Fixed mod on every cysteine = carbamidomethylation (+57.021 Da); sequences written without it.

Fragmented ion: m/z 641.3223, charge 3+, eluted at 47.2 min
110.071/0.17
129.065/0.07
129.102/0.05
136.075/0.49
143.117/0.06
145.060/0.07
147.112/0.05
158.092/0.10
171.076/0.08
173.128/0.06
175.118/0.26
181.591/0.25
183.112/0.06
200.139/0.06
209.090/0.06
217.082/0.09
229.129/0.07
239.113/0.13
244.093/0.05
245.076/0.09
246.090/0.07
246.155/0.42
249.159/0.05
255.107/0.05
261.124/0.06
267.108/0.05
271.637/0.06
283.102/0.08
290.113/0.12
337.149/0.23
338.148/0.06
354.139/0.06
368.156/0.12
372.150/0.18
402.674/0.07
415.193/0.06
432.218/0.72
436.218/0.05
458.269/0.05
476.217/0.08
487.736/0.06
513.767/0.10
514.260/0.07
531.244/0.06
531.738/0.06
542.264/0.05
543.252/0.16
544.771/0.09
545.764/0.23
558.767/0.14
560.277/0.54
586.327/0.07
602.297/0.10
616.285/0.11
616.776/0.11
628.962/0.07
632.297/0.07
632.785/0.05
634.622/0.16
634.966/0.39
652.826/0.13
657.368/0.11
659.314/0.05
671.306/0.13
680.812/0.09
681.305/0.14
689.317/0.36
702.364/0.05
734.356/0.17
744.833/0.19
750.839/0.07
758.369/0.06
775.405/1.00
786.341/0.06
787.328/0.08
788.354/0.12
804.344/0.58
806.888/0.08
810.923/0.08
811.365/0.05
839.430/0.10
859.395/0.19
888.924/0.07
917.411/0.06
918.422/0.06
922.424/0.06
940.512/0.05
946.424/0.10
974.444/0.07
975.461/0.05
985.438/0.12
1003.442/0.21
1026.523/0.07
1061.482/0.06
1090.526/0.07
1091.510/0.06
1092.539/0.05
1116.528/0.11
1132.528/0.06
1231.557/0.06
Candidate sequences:
1. ISNDGLQMEKDESSLKK (confidence 45%)
2. none of these (confidence 55%)
Precursor neutral mass: 1920.945 Da
Marked peaks: y1-18 129.102, y1 147.112, a2 173.128, b2-18 183.112, b10^2 558.767, b11^2 616.285, y11-18^2 652.826, b12^2 680.812, b8 859.395, b10 1116.528, b11 1231.557
Likely also present: GSYLTHEASGLDEQGEAR, 3+, precursor 640.63. Ions: b2 145.060, y1 175.118, y2 246.155, y4 432.218, y5 560.277, b6 659.314, y6 689.317, b7 788.354, y7 804.344, b9 946.424, y9 974.444, b10 1003.442, y10 1061.482

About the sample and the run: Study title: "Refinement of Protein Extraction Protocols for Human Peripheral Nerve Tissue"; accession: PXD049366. The sample was sourced from Homo sapiens. Experimental condition: material: sural nerve tissue, fresh frozen; extract: RIPA buffer, Bullet Blender. Enzymatic digestion was performed using trypsin. The instrument was Orbitrap Eclipse, and the fragmentation method was HCD.